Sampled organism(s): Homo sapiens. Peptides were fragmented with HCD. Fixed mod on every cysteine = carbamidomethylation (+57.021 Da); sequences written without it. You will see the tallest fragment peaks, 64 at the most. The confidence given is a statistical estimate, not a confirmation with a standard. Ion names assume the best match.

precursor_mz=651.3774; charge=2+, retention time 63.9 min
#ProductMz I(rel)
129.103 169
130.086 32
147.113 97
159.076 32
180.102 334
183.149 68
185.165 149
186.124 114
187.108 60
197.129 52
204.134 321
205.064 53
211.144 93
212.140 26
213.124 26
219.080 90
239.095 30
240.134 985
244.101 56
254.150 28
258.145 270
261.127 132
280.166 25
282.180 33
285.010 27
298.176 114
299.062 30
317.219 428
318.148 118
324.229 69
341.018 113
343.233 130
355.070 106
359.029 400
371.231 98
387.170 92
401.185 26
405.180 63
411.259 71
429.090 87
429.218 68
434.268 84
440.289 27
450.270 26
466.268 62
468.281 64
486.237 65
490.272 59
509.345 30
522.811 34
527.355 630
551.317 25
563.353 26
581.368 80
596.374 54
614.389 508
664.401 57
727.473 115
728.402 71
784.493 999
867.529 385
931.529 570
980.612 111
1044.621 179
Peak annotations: 129.103 [y1-H2O], 130.086 [y1-NH3], 147.113 [y1], 159.076 [b2], 183.149 [internal PI-CO], 186.124 [y2-H2O], 187.108 [y2-NH3], 204.134 [y2], 205.064 [internal M(+15.99)G], 211.144 [internal PI], 240.134 [b3-H2O], 258.145 [b3], 261.127 [internal IM(+15.99)], 280.166 [internal LSP-H2O], 298.176 [internal LSP], 317.219 [y3], 318.148 [internal IM(+15.99)G], 324.229 [internal PIL], 343.233 [a4], 371.231 [b4], 405.180 [internal M(+15.99)GLS], 411.259 [internal LSPI], 434.268 [y9-CH4SO²⁺], 466.268 [y9²⁺], 522.811 [y10²⁺], 527.355 [y5], 596.374 [y6-H2O], 614.389 [y6], 727.473 [y7], 784.493 [y8], 867.529 [y9-CH4SO], 931.529 [y9], 980.612 [y10-CH4SO], 1044.621 [y10]
Top hit: ASVIM(+15.99)GLSPILGK
Estimated confidence: 0.99
Theoretical neutral mass: 1300.7425 Da; Share of listed intensity explained: 76%; Backbone bonds with an ion: 10 of 12; Organism: Homo sapiens; Neutral mass: 1300.740 Da; Order not shown by the fragments: A1-S2, P9-I10